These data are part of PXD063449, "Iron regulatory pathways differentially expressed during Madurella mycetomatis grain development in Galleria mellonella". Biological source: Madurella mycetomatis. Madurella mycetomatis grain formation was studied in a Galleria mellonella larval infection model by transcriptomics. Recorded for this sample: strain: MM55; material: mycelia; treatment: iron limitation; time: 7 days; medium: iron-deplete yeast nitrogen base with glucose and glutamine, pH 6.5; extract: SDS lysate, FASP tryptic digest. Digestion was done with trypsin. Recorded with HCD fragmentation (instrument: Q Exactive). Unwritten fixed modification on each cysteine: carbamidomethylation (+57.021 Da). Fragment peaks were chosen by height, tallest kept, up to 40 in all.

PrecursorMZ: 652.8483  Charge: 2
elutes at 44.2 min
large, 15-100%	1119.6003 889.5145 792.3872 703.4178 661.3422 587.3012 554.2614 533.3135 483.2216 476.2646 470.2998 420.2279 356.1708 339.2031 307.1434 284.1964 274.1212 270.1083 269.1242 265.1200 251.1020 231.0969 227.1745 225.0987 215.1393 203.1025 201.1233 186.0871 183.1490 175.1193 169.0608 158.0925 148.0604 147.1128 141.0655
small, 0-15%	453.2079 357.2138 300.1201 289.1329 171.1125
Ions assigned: y(1)+ at 147.11, a(2)+ at 158.09, b(2)-NH3+ at 169.06, internal GL at 171.11, b(2)+ at 186.09, internal TE-CO at 203.10, internal LI at 227.17, internal TE at 231.10, b(3)-H2O+ at 269.12, b(3)-NH3+ at 270.11, internal LC at 274.12, internal GLI at 284.20, y(2)-H2O+ at 289.13, y(2)+ at 307.14, internal SVGL at 357.21, y(3)+ at 420.23, y(4)+ at 533.31, y(6)+ at 703.42, y(8)+ at 889.51, y(10)+ at 1119.60
Candidate peptides:
1. NATESVGLILCK, very strong
PTMs: only the fixed ones
Elemental formula: C55H97N15O19S
Monoisotopic mass: 1303.6806 Da
Intensity explained: 62%
Bond coverage: 7 of 11
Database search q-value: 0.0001
Source protein: UDP-N-acetylglucosamine diphosphorylase (MMYC01_204147, A0A175W8M9)
Location: 307-318
Neutral mass: 1303.682 Da
Stretches of unproven order: N1-A2, T3-E4, S5-V6, G7-L8